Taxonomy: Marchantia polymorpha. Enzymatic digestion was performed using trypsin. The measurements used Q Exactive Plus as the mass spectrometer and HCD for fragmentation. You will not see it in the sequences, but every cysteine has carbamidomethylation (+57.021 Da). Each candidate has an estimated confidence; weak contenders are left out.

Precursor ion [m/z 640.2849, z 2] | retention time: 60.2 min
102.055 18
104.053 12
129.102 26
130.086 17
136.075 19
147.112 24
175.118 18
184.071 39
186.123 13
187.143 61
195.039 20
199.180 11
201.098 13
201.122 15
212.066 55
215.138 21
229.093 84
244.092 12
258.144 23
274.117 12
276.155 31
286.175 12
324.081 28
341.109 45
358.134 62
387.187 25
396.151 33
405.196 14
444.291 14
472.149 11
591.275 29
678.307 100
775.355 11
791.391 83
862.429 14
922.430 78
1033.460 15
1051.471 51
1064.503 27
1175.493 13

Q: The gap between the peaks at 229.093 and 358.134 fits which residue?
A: For a gap of 129.041, the match is glutamate (E), with residue mass 129.043.

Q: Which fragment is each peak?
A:
147.112,y1
276.155,y2
405.196,y3
591.275,y4
678.307,y5
791.391,y6
922.430,y7
1051.471,y8
229.093,b2
358.134,b3
129.102,y1-H2O
130.086,y1-NH3
258.144,y2-H2O
387.187,y3-H2O
1033.460,y8-H2O
212.066,b2-NH3
341.109,b3-NH3
472.149,b4-NH3
201.098,a2
201.122,internal-LS
244.092,internal-NE
274.117,internal-SW
102.055,E immonium
104.053,M immonium

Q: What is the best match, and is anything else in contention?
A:
* NNEMLSWEEK [99%]